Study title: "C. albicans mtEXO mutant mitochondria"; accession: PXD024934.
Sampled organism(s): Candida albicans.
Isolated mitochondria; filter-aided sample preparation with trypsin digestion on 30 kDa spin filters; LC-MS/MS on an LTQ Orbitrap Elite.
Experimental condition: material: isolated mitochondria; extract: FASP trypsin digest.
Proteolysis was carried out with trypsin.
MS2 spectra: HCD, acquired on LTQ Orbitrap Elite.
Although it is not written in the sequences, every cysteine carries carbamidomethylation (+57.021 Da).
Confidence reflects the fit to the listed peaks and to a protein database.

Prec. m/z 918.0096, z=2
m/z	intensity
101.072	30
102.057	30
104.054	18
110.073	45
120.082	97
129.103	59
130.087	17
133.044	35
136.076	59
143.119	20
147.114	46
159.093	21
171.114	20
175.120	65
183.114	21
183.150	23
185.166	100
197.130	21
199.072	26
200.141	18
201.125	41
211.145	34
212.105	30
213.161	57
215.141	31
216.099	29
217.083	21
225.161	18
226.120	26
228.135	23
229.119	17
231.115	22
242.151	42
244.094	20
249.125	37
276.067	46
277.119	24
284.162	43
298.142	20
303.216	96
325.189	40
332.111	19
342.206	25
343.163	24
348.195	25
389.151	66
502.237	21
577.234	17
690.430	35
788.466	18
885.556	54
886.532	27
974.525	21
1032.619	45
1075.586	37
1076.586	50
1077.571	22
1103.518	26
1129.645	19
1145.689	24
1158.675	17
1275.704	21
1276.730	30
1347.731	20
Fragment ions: 147.114 [y1]; 885.556 [y8]; 1032.619 [y9]; 1145.689 [y10]; 577.234 [b5]; 129.103 [y1-18]; 130.087 [y1-17]; 284.162 [b3-18]; 101.072 [immonium Q]; 120.082 [immonium F]; 133.044 [immonium C(cam)]
Peptide matches:
* STICDLIFPSTILQVK	fairly confident, 85%
Chemical formula: C83H139N19O25S
Calculated monoisotopic mass: 1833.9910 Da
Explained intensity: 22%
Bond coverage: 5 of 15
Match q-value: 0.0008
From protein: Autophagy-related protein 18 (ATG18, Q5ABA6)
Position in protein: 122-137
Neutral mass: 1834.005 Da